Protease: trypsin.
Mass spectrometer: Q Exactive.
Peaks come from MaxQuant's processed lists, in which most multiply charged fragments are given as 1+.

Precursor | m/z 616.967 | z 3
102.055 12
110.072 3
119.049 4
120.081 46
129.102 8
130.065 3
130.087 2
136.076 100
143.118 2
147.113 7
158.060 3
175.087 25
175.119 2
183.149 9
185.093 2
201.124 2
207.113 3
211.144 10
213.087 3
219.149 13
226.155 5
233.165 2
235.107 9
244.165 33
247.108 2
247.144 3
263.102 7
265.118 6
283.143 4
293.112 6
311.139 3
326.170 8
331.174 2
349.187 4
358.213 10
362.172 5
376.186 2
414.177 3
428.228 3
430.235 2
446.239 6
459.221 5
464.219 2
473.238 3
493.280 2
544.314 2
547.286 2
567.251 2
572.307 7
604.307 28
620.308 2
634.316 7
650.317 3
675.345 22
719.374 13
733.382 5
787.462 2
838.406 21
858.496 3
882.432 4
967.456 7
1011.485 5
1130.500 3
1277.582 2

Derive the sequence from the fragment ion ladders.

The precursor appears at m/z 616.967 with charge 3+; its neutral mass is 1847.879 Da.

Reading from the C-terminal end, the y series starts at water plus a proton (19.018):
y1 147.113: +128.095 = K
y2 244.165: +97.052 = P
y 446.239: +202.074 = a gap, perhaps A + M, or D + S
y 547.286: +101.047 = T
y 604.307: +57.021 = G
y 675.345: +71.038 = A
y 838.406: +163.061 = Y
y 967.456: +129.050 = E
y 1277.582: +310.126 = a gap, perhaps F + Y
Subtract the last y ion from the whole peptide (MH+): 571.30 = a stretch that the mass alone does not identify

Stepping through the b ions from the N-terminus, beginning from a proton (1.007):
b2 247.144: +246.137 = a gap, perhaps F + V
b3 362.172: +115.028 = D
b4 459.221: +97.049 = P
b5 572.307: +113.086 = L/I
b6 719.374: +147.067 = F
b7 882.432: +163.058 = Y
b8 1011.485: +129.053 = E

Result: <246.137>DPLFYEYAGT<202.074>PK, incomplete where a mass is shown. L stands for leucine or isoleucine, which have the same mass.

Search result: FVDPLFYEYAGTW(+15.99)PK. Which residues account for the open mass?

- FV: calculated 246.137, observed 246.137
- W(+15.99): calculated 202.074, observed 202.074
Whole peptide: calculated 1847.877 Da, measured 1847.879.

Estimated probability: 90%
Annotated peaks:
  102.06 imm E
  120.08 imm F
  129.10 y1-H2O
  130.09 y1-NH3
  136.08 imm Y
  147.11 y1
  183.15 int. PL-CO
  185.09 int. DP-CO
  207.11 int. YA-CO
  211.14 int. PL
  213.09 int. DP
  219.15 a2
  226.16 y2-H2O
  235.11 int. YA
  244.17 y2
  247.14 b2
  265.12 int. YE-CO
  283.14 int. FY-CO
  293.11 int. YE
  311.14 int. FY
  326.17 int. DPL
  358.21 int. PLF
  362.17 b3
  428.23 y3-H2O
  446.24 y3
  459.22 b4
  473.24 int. DPLF
  544.31 a5
  547.29 y4
  572.31 b5
  604.31 y5
  650.32 int. PLFYE
  675.35 y6
  719.37 b6
  838.41 y7
  882.43 b7
  967.46 y8
  1011.49 b8
  1277.58 y10